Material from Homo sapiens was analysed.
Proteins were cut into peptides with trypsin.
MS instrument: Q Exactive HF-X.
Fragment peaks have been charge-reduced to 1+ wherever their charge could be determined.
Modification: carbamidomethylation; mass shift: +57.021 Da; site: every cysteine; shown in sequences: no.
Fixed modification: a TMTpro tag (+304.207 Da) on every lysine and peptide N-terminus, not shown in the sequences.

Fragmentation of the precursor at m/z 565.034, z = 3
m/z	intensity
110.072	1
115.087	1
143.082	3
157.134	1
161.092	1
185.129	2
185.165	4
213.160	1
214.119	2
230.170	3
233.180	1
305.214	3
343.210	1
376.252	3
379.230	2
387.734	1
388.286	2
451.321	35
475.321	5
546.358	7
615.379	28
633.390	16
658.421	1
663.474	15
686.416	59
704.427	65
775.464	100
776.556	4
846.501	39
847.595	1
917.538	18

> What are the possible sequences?
AVASAAAALVLK
Assignment confidence: near certain

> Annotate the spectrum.
115.09 → internal AA-CO
143.08 → internal AA
157.13 → internal AL-CO
185.13 → internal AL
185.17 → internal LV-CO
213.16 → internal LV
214.12 → internal AAA
305.21 → intact tag
376.25 → b_1
451.32 → y_1
475.32 → b_2
546.36 → b_3
615.38 → b_4-H2O
633.39 → b_4
663.47 → y_3
686.42 → b_5-H2O
704.43 → b_5
775.46 → b_6
776.56 → y_4
846.50 → b_7
847.60 → y_5
917.54 → b_8